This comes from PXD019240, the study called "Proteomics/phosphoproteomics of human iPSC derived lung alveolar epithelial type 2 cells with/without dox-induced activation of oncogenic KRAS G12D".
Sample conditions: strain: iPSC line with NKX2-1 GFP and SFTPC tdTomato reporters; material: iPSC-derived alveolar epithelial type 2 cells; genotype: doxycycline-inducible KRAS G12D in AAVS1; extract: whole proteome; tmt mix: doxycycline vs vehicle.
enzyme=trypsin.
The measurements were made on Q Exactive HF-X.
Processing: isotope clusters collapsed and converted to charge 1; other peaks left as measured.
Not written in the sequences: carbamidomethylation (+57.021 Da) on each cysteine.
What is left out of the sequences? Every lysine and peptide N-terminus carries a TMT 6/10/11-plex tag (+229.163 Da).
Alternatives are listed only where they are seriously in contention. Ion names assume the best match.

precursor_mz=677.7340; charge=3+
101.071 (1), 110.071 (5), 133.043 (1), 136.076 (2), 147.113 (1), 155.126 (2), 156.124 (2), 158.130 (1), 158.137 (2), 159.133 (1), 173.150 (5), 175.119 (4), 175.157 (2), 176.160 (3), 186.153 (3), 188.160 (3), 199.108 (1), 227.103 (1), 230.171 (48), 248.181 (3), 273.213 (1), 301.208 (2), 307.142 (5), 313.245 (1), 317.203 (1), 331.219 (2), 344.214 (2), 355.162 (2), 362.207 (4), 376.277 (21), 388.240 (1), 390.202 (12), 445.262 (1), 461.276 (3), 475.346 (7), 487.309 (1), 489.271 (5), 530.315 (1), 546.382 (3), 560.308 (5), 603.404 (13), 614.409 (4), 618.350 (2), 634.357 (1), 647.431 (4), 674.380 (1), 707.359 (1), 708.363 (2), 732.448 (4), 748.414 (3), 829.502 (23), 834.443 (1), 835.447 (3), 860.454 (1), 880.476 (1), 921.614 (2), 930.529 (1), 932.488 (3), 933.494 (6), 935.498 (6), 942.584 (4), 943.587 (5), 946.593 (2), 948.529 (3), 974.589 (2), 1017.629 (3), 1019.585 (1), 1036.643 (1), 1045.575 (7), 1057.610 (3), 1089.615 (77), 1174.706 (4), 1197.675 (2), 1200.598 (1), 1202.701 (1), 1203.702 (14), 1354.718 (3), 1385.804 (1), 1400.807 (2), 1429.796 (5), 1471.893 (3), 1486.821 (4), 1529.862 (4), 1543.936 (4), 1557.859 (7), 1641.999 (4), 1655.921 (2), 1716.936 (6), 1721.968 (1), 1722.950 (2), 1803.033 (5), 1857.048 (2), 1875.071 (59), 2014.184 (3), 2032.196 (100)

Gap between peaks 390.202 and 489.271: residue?
Observed 99.069, residue mass 99.068, matched to valine (V).

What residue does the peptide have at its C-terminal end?
Residue: lysine (K).

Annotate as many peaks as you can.
imm C(cam) 133.043
whole tag 230.171
int(PEGA) 355.162
a1 362.207
y1 376.277
b1 390.202
a2 461.276
y2 475.346
b2 489.271
int(GKD) 530.315
y3 546.382
b3 560.308
y4 603.404
y5 732.448
y6 829.502
y7 942.584
a5 946.593
b5 974.589
y8 1057.610
b6 1089.615
a7 1174.706
b7 1202.701
y10 1471.893
y12 1641.999
b12 1655.921

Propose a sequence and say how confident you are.
CVAGKDLPEGAVK
Certainty: 99%